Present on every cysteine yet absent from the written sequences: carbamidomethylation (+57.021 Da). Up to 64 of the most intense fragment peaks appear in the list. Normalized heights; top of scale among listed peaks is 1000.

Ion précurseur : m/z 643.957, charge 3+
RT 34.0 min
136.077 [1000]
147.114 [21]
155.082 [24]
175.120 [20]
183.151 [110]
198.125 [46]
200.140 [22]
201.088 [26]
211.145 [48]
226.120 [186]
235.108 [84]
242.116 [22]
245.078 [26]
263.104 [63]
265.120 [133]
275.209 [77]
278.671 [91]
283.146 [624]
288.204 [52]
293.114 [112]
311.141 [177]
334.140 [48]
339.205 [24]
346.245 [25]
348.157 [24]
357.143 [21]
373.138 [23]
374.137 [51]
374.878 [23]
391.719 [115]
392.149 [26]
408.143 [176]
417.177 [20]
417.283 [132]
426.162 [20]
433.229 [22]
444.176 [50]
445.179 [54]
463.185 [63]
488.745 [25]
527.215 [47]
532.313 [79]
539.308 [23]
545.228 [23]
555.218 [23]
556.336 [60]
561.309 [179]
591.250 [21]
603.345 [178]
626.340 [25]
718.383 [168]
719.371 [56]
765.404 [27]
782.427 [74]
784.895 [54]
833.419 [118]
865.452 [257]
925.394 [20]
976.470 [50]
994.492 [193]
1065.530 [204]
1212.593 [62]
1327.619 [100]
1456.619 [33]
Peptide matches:
  YFYEDFAEFDADAAKK (prob. 99%)
Chemical formula: C91H120N18O29
Monoisotopic mass: 1928.8469 Da
Backbone bonds with an ion: 13 of 15
Order not shown by the fragments: Y1-F2, Y3-E4
Ion assignments: 136.077: Imm-Y | 147.114: y1 | 200.140: internal AK | 201.088: internal AE | 235.108: internal DF-CO | 245.078: internal ED | 263.104: internal DF | 265.120: internal YE-CO | 275.209: y2 | 283.146: a2 | 293.114: internal YE | 311.141: b2 | 334.140: internal DFA | 346.245: y3 | 348.157: internal FAE | 373.138: internal DADA | 374.137: internal EDF-H2O | 392.149: internal EDF | 408.143: internal YED | 417.283: y4 | 433.229: y8++ | 463.185: internal EDFA | 488.745: y9-H2O++ | 532.313: y5 | 603.345: y6 | 718.383: y7 | 865.452: y8 | 976.470: y9-H2O | 994.492: y9 | 1065.530: y10 | 1212.593: y11 | 1327.619: y12

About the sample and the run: Digestion enzyme: trypsin. Peptides were fragmented with HCD and the spectra were recorded on Q Exactive.